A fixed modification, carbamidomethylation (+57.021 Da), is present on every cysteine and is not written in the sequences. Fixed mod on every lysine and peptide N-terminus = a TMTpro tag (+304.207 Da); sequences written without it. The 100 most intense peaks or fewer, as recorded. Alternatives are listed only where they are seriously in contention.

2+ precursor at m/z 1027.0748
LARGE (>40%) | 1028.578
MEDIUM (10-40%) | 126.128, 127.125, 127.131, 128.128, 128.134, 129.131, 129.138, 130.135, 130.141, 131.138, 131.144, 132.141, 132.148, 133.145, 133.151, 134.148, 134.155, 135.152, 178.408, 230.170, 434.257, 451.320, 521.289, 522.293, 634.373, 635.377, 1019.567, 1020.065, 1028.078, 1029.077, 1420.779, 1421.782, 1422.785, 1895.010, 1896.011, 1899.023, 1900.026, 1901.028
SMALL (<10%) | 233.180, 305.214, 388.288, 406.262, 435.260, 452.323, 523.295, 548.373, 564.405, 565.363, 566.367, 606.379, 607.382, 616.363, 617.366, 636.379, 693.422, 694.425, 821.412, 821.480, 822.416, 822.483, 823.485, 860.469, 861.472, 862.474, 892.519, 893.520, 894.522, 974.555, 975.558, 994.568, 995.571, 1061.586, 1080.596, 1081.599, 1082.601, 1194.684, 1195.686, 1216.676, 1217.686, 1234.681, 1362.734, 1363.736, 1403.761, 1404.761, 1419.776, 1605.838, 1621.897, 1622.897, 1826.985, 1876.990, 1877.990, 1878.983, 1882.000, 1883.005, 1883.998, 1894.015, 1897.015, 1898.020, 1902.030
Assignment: ESLPELSTAQQNK
Conf.: 99%
Not ruled out: -
Molecular formula: C76[13C]14H151N19[15N]4O30 | Theoretical neutral mass: 2052.1348 Da | Precursor mass error: +0.1 ppm | Explained intensity: 49% | Backbone bonds with an ion: 10 of 12 | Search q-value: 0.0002 | From protein: COP9 signalosome complex subunit 7b (COPS7B, Q9H9Q2)
Assignments:
m/z 128.134: reporter ion
m/z 132.141: reporter ion
m/z 129.131: reporter ion
m/z 129.138: reporter ion
m/z 634.373: b3
m/z 128.128: reporter ion
m/z 133.151: reporter ion
m/z 133.145: reporter ion
m/z 127.131: reporter ion
m/z 130.141: reporter ion
m/z 131.138: reporter ion
m/z 132.148: reporter ion
m/z 131.144: reporter ion
m/z 130.135: reporter ion
m/z 134.148: reporter ion
m/z 134.155: reporter ion
m/z 521.289: b2
m/z 135.152: reporter ion
m/z 126.128: reporter ion
m/z 127.125: reporter ion
m/z 434.257: b1
m/z 522.293: b2 M+1
m/z 451.320: y1
m/z 565.363: y2
m/z 305.214: whole tag
m/z 606.379: a3
m/z 435.260: b1 M+1
m/z 693.422: y3
m/z 566.367: y2 M+1
m/z 616.363: b3-H2O
m/z 860.469: b5
m/z 406.262: a1
m/z 452.323: y1 M+1
m/z 523.295: b2 M+2
m/z 1419.776: y10
m/z 821.480: y4
m/z 617.366: b3-H2O M+1
m/z 892.519: y5
m/z 1080.596: y7

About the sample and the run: The sample derives from Homo sapiens. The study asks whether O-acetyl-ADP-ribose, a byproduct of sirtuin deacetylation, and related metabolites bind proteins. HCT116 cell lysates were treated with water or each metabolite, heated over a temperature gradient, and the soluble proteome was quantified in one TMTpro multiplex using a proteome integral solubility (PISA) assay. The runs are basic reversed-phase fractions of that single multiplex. Sample details: strain: HCT116; material: cell lysate; extract: soluble fraction after 48-58 °C heat gradient; multiplexed treatments: water control, O-acetyl-ADP-ribose, ADP-ribose, nicotinamide, NAD, AMP (1 mM each). The protease here was trypsin. Instrument = Orbitrap Fusion Lumos; fragmentation = HCD.